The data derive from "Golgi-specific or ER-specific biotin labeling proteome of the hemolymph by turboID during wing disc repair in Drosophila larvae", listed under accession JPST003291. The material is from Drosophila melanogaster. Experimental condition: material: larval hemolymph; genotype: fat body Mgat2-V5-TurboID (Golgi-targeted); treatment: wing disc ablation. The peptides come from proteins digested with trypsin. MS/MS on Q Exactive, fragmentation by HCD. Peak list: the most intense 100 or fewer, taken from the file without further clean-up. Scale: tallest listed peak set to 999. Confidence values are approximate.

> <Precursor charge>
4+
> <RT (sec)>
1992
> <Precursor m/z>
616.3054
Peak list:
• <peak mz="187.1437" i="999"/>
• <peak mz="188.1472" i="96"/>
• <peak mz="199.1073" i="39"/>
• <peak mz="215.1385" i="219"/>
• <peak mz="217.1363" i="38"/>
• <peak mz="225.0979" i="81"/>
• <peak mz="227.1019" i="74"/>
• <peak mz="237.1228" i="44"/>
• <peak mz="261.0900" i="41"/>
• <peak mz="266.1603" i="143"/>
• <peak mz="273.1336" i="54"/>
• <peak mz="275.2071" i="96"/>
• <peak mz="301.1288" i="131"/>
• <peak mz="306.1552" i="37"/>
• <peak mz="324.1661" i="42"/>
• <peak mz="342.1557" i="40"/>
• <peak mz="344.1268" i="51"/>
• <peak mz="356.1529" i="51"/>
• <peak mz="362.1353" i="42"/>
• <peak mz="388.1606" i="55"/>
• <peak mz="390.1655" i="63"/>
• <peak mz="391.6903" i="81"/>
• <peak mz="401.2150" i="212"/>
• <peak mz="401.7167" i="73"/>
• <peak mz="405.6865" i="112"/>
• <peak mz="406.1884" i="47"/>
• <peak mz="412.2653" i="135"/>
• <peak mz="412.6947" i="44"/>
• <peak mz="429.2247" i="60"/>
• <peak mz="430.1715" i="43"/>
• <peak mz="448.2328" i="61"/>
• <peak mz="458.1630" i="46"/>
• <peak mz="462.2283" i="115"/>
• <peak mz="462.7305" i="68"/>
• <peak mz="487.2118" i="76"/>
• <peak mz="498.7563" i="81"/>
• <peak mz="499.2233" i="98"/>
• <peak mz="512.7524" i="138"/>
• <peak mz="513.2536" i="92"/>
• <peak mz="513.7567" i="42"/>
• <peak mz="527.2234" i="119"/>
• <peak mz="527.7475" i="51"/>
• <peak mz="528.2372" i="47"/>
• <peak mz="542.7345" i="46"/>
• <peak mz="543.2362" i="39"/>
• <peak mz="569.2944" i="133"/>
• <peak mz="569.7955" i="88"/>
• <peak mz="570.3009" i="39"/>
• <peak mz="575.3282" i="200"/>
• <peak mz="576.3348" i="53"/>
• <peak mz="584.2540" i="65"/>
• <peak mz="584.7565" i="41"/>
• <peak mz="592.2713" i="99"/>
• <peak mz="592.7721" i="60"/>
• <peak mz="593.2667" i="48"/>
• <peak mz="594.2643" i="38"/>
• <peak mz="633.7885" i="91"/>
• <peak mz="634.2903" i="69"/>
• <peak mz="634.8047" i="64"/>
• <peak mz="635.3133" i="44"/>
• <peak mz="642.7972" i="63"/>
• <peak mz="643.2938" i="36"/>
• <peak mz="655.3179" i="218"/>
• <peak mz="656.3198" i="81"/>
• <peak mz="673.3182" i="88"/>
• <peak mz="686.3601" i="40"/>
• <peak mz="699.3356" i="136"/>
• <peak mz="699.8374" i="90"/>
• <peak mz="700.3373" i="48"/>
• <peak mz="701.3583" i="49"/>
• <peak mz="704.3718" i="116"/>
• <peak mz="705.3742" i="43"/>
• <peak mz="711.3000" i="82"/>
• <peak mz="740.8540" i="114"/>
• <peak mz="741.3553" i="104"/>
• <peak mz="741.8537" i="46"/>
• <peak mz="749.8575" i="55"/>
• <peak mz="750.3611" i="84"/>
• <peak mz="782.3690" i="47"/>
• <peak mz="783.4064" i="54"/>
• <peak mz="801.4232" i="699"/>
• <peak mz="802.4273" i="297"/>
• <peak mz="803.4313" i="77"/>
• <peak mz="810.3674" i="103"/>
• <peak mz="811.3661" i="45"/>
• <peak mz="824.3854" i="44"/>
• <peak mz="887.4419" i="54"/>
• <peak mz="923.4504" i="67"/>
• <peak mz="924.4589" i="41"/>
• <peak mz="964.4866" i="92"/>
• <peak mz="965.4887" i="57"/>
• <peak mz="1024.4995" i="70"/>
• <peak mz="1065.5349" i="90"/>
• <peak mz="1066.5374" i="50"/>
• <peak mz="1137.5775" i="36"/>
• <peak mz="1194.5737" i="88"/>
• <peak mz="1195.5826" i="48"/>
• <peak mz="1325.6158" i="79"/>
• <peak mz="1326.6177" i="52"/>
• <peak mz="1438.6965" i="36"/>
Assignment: TIVSHYWHLMETYPEYHKK
Assignment confidence: 99%
PTMs: none
Elemental formula: C116H164N28O30S
Calculated monoisotopic mass: 2461.1889 Da
Explained intensity: 74%
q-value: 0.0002
Protein match: Larval serum protein 2 (Lsp2, Q24388)
Residues: 415-433
Organism: Drosophila melanogaster
Annotated peaks: 187.1437 -> a2+; 188.1472 -> a2+ M+1; 199.1073 -> PE-CO internal; 215.1385 -> b2+; 225.0979 -> SH internal; 227.1019 -> PE internal; 261.0900 -> ME internal; 266.1603 -> HK internal; 273.1336 -> HY-CO internal; 275.2071 -> y2+; 301.1288 -> HY internal; 306.1552 -> VSH-H2O internal; 324.1661 -> VSH internal; 344.1268 -> MET-H2O internal; 362.1353 -> MET internal; 388.1606 -> SHY internal; 390.1655 -> YPE internal; 401.2150 -> y6++; 401.7167 -> y6++ M+1; 412.2653 -> y3+; 429.2247 -> YHK internal; 430.1715 -> EYH internal; 512.7524 -> b8++; 513.2536 -> b8++ M+1; 513.7567 -> b8++ M+2; 527.2234 -> PEYH internal; 569.2944 -> b9++; 569.7955 -> b9++ M+1; 570.3009 -> b9++ M+2; 575.3282 -> y4+; 576.3348 -> y4+ M+1; 655.3179 -> PEYHK internal; 656.3198 -> PEYHK internal M+1; 686.3601 -> y5-H2O+; 699.3356 -> b11++; 699.8374 -> b11++ M+1; 700.3373 -> b11++ M+2; 701.3583 -> b6+; 704.3718 -> y5+; 705.3742 -> y5+ M+1; 740.8540 -> b12-H2O++; 741.3553 -> b12-H2O++ M+1; 741.8537 -> b12-H2O++ M+2; 749.8575 -> b12++; 750.3611 -> b12++ M+1; 783.4064 -> y6-H2O+; 801.4232 -> y6+; 802.4273 -> y6+ M+1; 803.4313 -> y6+ M+2; 887.4419 -> b7+; 964.4866 -> y7+; 965.4887 -> y7+ M+1; 1024.4995 -> b8+; 1065.5349 -> y8+; 1066.5374 -> y8+ M+1; 1137.5775 -> b9+; 1194.5737 -> y9+; 1195.5826 -> y9+ M+1; 1325.6158 -> y10+; 1326.6177 -> y10+ M+1; 1438.6965 -> y11+